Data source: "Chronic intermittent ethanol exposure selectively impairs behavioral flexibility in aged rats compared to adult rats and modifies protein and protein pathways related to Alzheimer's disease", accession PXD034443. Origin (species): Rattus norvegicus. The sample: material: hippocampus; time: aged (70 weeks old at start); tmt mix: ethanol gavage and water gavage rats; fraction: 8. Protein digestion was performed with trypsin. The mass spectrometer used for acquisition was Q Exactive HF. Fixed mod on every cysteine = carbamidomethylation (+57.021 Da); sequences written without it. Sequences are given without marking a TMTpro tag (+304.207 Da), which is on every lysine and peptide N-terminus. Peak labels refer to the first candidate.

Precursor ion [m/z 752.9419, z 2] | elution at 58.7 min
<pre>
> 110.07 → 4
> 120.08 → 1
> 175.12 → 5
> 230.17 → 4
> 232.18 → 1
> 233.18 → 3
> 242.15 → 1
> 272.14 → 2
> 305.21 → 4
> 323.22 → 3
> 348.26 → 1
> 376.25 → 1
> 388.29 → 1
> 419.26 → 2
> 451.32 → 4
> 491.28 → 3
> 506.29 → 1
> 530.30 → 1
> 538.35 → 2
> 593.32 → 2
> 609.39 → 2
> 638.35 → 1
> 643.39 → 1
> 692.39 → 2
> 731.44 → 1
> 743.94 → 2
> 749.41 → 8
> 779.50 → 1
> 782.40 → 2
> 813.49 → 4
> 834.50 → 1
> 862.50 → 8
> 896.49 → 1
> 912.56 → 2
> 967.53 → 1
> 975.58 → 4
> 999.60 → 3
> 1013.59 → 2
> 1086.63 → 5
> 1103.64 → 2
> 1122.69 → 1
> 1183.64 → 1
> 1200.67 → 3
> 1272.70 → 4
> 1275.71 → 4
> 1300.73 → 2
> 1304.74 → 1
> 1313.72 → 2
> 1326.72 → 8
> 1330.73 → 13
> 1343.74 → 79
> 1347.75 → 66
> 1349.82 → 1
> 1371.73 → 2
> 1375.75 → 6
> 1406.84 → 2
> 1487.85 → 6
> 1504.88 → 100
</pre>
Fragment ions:
mz,ion
175.12,y1+ +R
530.30,y4+ +QLN
643.39,y5+ +I
813.49,y7+ +GL
912.56,y8+ +V
999.60,y9+ +S
1086.63,y10+ +S
419.26,b1+ +N
506.29,b2+ +S
593.32,b3+ +S
692.39,b4+ +V
749.41,b5+ +G
862.50,b6+ +L
975.58,b7+ +I
1103.64,b8+ +Q
272.14,y2-NH3+
834.50,a6+
743.94,prec-H2O++
1504.88,prec+
305.21,intact tag
Sequence: NSSVGLIQLNR (confidence 90%)
Mods: only the fixed ones
Formula: C58[13C]7H114N18[15N]2O20
Calculated mass: 1503.8694 Da
Protein's organism: Rattus norvegicus
Stretches of unproven order: L9-N10